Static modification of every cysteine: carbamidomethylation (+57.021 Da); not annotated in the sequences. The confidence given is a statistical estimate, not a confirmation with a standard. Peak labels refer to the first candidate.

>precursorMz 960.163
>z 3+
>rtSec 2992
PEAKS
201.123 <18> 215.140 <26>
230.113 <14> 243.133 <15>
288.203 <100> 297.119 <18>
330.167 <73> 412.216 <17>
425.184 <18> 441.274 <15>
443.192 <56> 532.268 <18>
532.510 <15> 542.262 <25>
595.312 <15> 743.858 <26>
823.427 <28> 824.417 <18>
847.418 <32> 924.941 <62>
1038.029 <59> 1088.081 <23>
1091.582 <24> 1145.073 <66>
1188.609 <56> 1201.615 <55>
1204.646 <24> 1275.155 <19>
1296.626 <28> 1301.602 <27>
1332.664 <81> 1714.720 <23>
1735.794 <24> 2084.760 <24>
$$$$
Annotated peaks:
288.203: y2+
532.268: y4+
847.418: y7+
1735.794: y15+
924.941: y16++
1038.029: y18++
1145.073: y20++
1201.615: y21++
1275.155: y22++
1332.664: y23++
215.140: b2+
330.167: b3+
201.123: internal LS
243.133: internal EL
441.274: internal IDVL
ID: TLDFIDVLLLSKDEDGKELSDEDIR
Probability correct: 85%
Not ruled out: TLDFIDVLLLSEDKN[Deamidated]GKELSDEDIR 5%
The fragments do not clearly separate these candidates.
Modifications: none
Theoretical neutral mass: 2877.4495 Da
Measured neutral mass: 2877.467 Da
Order taken from the database: T1-L2, D6-V7, S11-E18, L19-D21, E22-D23, I24-R25

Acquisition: The biological source of the sample is Homo sapiens. Sample conditions: run type: fraction series; strain: MHCC97H; material: cells; health: hepatocellular carcinoma; method: Q Exactive, data-dependent LC-MS/MS; fraction: fraction 8. Peptide fragmentation: HCD.